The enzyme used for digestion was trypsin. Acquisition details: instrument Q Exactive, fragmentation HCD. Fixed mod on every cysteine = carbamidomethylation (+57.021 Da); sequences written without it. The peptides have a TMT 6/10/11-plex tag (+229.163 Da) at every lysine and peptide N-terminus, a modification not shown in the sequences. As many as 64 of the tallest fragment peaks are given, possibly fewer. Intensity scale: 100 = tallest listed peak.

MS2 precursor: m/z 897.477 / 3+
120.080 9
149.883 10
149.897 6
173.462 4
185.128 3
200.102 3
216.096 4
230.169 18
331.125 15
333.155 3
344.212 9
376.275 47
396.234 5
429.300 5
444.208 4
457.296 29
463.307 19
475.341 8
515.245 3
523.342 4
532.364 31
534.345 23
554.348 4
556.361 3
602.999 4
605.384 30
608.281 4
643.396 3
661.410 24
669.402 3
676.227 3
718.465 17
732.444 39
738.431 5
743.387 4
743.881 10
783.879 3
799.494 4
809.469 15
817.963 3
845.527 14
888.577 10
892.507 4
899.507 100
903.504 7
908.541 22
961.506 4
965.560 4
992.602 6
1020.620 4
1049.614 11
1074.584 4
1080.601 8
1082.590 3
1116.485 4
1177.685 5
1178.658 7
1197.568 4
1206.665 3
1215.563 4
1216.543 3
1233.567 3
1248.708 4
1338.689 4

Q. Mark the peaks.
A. 376.275 y_1; 463.307 y_2; 534.345 y_3; 605.384 y_4; 718.465 y_5; 888.577 y_7; 344.212 b_1; 457.296 b_2; 554.348 b_3; 738.431 b_5; 809.469 b_6; 908.541 b_7; 965.560 b_8; 1080.601 b_9; 1338.689 b_12; 429.300 a_2; 120.080 immonium F; 230.169 cleaved tag

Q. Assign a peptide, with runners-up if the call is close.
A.
1) NLPPSAVGDSGNFDAMGLLAASK (prob. 0.99)

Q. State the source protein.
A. Ribonuclease TUDOR 2 (TSN2, Q9FLT0), residues 164 to 186; the same sequence is also encoded elsewhere (other genes: 1).

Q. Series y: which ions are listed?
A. y1, y2, y3, y4, y5 and y7.

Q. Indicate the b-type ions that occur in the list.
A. b1, b2, b3, b5, b6, b7, b8, b9 and b12.

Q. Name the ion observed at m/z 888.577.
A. The ion at m/z 888.577 is y_7, corresponding to the last 7 residues (GLLAASK), charge 1+.